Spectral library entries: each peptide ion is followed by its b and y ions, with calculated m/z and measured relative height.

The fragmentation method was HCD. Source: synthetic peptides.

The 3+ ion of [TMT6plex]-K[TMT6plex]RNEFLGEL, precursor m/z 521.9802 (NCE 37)
(652.398 999) = b_7²⁺
(716.919 779) = b_8²⁺
(567.345 609) = b_5²⁺
(132.102 579) = y_1
(493.811 579) = b_4²⁺
(623.887 400) = b_6²⁺
(429.290 70) = b_3²⁺
(372.268 30) = b_2²⁺
(261.145 10) = y_2
(294.218 10) = b_1²⁺
(318.166 10) = y_3
(986.615 10) = b_4

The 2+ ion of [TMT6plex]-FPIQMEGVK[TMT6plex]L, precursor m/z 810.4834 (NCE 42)
(377.239 999) = b_1
(489.360 440) = y_2
(645.450 370) = y_4
(774.492 190) = y_5
(474.291 170) = b_2
(715.434 170) = b_4
(905.533 170) = y_6
(1243.728 170) = y_9
(587.375 150) = b_3
(1033.591 110) = y_7
(588.428 100) = y_3
(1032.539 70) = b_7
(846.474 60) = b_5
(975.517 60) = b_6
(1131.607 50) = b_8
(1146.675 30) = y_8

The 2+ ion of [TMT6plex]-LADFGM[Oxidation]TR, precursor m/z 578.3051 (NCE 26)
(529.318 999) = b_3
(627.292 669) = y_5
(343.254 140) = b_1
(813.356 120) = y_7
(175.119 110) = y_1
(880.444 90) = b_6
(733.408 80) = b_5
(414.291 60) = b_2
(981.491 60) = b_7
(676.387 40) = b_4
(276.167 30) = y_2
(742.319 30) = y_6

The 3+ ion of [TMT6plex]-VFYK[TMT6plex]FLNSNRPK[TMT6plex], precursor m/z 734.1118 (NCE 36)
(376.276 999) = y_1
(936.548 999) = y_11²⁺
(329.239 785) = b_1
(473.328 714) = y_2
(944.547 285) = y_6
(476.307 250) = b_2
(572.352 250) = b_5²⁺
(781.483 250) = y_9²⁺
(863.014 250) = y_10²⁺
(864.503 214) = b_10²⁺
(529.319 178) = y_7²⁺
(830.505 178) = y_5
(1204.700 178) = y_8
(498.818 143) = b_4²⁺
(602.854 143) = y_8²⁺
(628.894 143) = b_6²⁺
(685.915 143) = b_7²⁺
(1057.632 143) = y_7
(639.370 107) = b_3
(786.453 107) = b_9²⁺
(415.756 71) = y_5²⁺
(729.431 71) = b_8²⁺
(315.218 36) = y_3²⁺
(372.240 36) = y_4²⁺

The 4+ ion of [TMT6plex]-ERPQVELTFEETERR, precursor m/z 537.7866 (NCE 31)
(166.114 999) = y_2²⁺
(591.838 769) = b_8²⁺
(665.372 769) = b_9²⁺
(729.893 709) = b_10²⁺
(345.680 669) = y_5²⁺
(281.159 509) = y_4²⁺
(909.460 509) = b_13²⁺
(655.323 480) = y_10²⁺
(658.676 440) = b_14³⁺
(794.414 440) = b_11²⁺
(484.772 340) = b_6²⁺
(704.857 340) = y_11²⁺
(541.314 300) = b_7²⁺
(175.119 290) = y_1
(534.259 270) = y_8²⁺
(258.161 210) = b_2²⁺
(590.801 200) = y_9²⁺
(817.413 180) = y_13²⁺
(545.278 120) = y_13³⁺
(410.201 90) = y_6²⁺
(597.311 50) = y_14³⁺
(690.353 50) = y_5
(460.263 40) = y_3
(561.310 40) = y_4
(612.367 40) = b_3
(844.938 40) = b_12²⁺
(306.687 30) = b_3²⁺
(331.220 30) = y_2
(895.463 30) = y_14²⁺

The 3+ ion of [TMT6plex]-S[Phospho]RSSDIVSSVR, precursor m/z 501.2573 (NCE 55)
(175.119 999) = y_1
(448.251 380) = y_4
(547.320 250) = y_5
(361.219 100) = y_3
(274.187 90) = y_2
(421.684 80) = b_5²⁺
(775.431 40) = y_7
(949.495 40) = y_9
(330.706 20) = y_6²⁺

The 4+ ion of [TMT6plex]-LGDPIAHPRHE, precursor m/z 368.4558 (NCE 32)
(538.273 999) = y_4
(400.276 869) = b_2
(515.303 669) = b_3
(343.254 360) = b_1
(746.369 230) = y_6
(338.170 220) = y_5²⁺
(373.688 160) = y_6²⁺
(478.757 150) = y_8²⁺
(430.230 140) = y_7²⁺
(675.332 140) = y_5
(319.507 110) = y_8³⁺
(269.640 100) = y_4²⁺
(285.119 90) = y_2
(612.355 60) = b_4
(148.060 50) = y_1
(441.220 50) = y_3
(859.453 50) = y_7

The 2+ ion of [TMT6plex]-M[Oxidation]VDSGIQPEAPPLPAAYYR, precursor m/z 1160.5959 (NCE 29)
(1047.562 999) = y_9
(1344.695 999) = y_12
(976.497 460) = b_7
(1729.891 430) = y_16
(1118.599 380) = y_10
(740.373 340) = y_6
(1273.630 320) = b_10
(591.301 260) = b_3
(1472.753 230) = y_13
(848.439 170) = b_6
(1202.592 150) = b_9
(175.119 140) = y_1
(377.206 120) = b_1
(1642.859 120) = y_15
(1844.918 110) = y_17
(476.274 90) = b_2
(735.354 80) = b_5
(950.509 80) = y_8
(1943.986 80) = y_18
(524.285 70) = y_9²⁺
(1247.642 70) = y_11
(501.246 50) = y_3
(678.333 50) = b_4
(1580.819 40) = b_13
(1585.837 40) = y_14
(338.182 30) = y_2
(572.283 30) = y_4

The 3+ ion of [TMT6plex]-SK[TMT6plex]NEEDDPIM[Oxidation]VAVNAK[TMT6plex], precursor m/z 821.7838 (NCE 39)
(638.825 999) = b_7²⁺
(581.311 290) = b_6²⁺
(561.356 250) = y_3
(687.351 230) = b_8²⁺
(731.461 180) = y_5
(376.276 170) = y_1
(660.424 170) = y_4
(447.313 140) = y_2
(743.893 140) = b_9²⁺
(459.276 70) = b_4²⁺
(830.530 70) = y_6
(1276.642 60) = b_7
(523.798 50) = b_5²⁺
(817.411 50) = b_10²⁺
(394.755 30) = b_3²⁺
(1161.615 30) = b_6
(317.202 20) = b_1
(337.734 10) = b_2²⁺
(788.503 10) = b_3
(866.945 10) = b_11²⁺
(917.546 10) = b_4
(977.565 10) = y_7
(1046.588 10) = b_5

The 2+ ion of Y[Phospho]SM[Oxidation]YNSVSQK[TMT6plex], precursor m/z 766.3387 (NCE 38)
(591.366 999) = y_3
(376.276 519) = y_1
(478.104 500) = b_3
(777.467 390) = y_5
(891.510 300) = y_6
(690.435 230) = y_4
(504.334 180) = y_2
(1054.573 160) = y_7
(331.069 100) = b_2

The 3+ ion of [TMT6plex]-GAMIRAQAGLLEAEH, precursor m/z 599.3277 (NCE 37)
(156.077 999) = y_1
(720.913 669) = b_12²⁺
(599.850 330) = b_10²⁺
(656.392 270) = b_11²⁺
(756.432 260) = b_13²⁺
(820.953 220) = b_14²⁺
(543.308 120) = b_9²⁺
(285.119 60) = y_2
(356.156 50) = y_3
(489.269 50) = b_3
(358.229 30) = b_2
(479.279 30) = b_7²⁺
(602.353 30) = b_4
(379.731 20) = b_5²⁺
(514.797 20) = b_8²⁺
(1198.693 20) = b_10
(485.199 10) = y_4
(598.283 10) = y_5
(1085.609 10) = b_9

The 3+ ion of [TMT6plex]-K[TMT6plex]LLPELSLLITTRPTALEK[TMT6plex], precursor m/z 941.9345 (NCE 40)
(376.276 999) = y_1
(587.428 951) = b_1
(887.540 951) = y_6
(620.407 856) = b_7²⁺
(813.596 856) = b_3
(700.512 714) = b_2
(1006.104 602) = y_16²⁺
(676.950 555) = b_8²⁺
(576.891 444) = b_6²⁺
(733.492 270) = b_9²⁺
(505.318 254) = y_2
(520.349 254) = b_5²⁺
(1039.692 254) = b_5
(1062.646 238) = y_17²⁺
(689.440 190) = y_4
(407.302 174) = b_3²⁺
(1245.736 174) = y_9
(1043.641 143) = y_7
(1465.976 111) = b_9
(294.218 95) = b_1²⁺

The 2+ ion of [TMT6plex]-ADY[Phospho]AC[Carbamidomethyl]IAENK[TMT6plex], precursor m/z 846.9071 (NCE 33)
(416.234 999) = b_2
(490.319 759) = y_2
(376.276 619) = y_1
(690.398 579) = y_4
(301.207 539) = b_1
(619.361 370) = y_3
(890.332 320) = b_5
(1003.416 240) = b_6
(803.482 230) = y_5
(659.264 210) = b_3
(730.301 210) = b_4
(963.513 190) = y_6
(1074.453 190) = b_7
(1203.495 190) = b_8
(1277.580 180) = y_8
(1034.550 130) = y_7
(1317.538 130) = b_9
(1392.607 110) = y_9